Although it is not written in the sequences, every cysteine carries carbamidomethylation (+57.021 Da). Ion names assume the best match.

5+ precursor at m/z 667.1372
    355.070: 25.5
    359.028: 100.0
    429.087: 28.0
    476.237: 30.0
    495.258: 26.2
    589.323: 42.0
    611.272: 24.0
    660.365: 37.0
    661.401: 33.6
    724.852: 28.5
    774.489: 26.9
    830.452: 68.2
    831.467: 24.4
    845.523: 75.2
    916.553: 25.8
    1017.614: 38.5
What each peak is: 476.24 [y4]; 589.32 [y5]; 660.37 [y6]; 830.45 [y8]; 611.27 [b10^2]
Potential peptides:
1. ARYDAYGWHTILVEDGNNIEAIGLAIEEAK, probability 60%
Precursor neutral mass: 3330.650 Da

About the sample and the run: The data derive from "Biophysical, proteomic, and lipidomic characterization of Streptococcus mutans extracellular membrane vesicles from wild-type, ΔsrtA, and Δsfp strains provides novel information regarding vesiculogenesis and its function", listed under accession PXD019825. Sample organism: Streptococcus mutans serotype C. Sample details: material: cytoplasmic membrane; medium: Terleckyj defined medium; genotype: sfp deletion. Protein cleavage by trypsin. Analysis was carried out on Q Exactive HF.